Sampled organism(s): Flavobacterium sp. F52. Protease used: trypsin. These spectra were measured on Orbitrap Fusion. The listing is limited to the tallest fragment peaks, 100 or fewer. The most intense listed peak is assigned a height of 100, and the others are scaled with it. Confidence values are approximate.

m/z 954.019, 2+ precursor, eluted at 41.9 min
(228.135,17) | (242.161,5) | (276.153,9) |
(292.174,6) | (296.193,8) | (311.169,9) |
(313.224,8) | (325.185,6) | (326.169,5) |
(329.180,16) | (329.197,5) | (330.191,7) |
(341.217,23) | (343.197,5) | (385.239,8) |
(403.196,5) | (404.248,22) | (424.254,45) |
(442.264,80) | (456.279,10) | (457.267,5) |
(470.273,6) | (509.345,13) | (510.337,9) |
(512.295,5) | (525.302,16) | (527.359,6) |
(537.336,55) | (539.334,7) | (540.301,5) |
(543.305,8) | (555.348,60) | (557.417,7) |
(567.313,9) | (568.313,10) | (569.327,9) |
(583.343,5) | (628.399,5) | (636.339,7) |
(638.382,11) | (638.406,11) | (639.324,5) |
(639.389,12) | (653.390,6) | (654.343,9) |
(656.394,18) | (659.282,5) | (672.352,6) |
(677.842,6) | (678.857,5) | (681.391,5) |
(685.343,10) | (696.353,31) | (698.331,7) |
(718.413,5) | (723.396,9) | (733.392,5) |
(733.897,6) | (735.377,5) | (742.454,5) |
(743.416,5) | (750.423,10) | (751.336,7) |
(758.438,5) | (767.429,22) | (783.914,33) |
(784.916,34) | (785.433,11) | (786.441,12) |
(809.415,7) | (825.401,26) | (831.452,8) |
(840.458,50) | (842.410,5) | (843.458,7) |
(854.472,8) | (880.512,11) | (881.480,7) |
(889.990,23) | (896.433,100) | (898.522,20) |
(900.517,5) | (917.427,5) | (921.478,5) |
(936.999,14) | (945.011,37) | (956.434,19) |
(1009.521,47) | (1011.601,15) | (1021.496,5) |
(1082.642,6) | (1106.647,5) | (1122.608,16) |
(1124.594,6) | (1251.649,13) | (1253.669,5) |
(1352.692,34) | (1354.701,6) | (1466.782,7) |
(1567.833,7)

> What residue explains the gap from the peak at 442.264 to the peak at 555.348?
That is a gap of 113.084, so it matches leucine or isoleucine (L/I) (residue mass 113.084).

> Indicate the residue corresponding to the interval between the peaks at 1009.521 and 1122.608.
A residue mass of 113.084, that of leucine or isoleucine (L/I), matches the observed gap of 113.087.

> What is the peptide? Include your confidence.
GAVITLTELLAEEYKEK
Match probability: 99%

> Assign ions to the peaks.
- 896.433: y7
- 442.264: b5
- 555.348: b6
- 537.336: b6-H2O
- 840.458: y14^2
- 1009.521: y8
- 424.254: b5-H2O
- 945.011: prec-H2O^2
- 1352.692: y11
- 783.914: y13^2
- 696.353: y5
- 825.401: y6
- 889.990: y15^2
- 341.217: b4
- 404.248: y3
- 767.429: b8-H2O
- 898.522: b9
- 656.394: b7
- 228.135: b3
- 1122.608: y9
- 1011.601: b10
- 1251.649: y10
- 638.382: b7-H2O
- 785.433: b8
- 880.512: b9-H2O
- 276.153: y2
- 567.313: y4
- 313.224: a4
- 831.452: y14-H2O^2
- 881.480: y15-NH3^2
- 1082.642: b11
- 733.897: y12^2 13C
- 628.399: a7
- 733.392: y12^2
- 457.267: int(LTEL)

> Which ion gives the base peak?
m/z 896.433 is identified as y7, representing the last 7 residues (AEEYKEK), charge 1+.

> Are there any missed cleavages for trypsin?
Yes, 1; the enzyme did not cut after K15.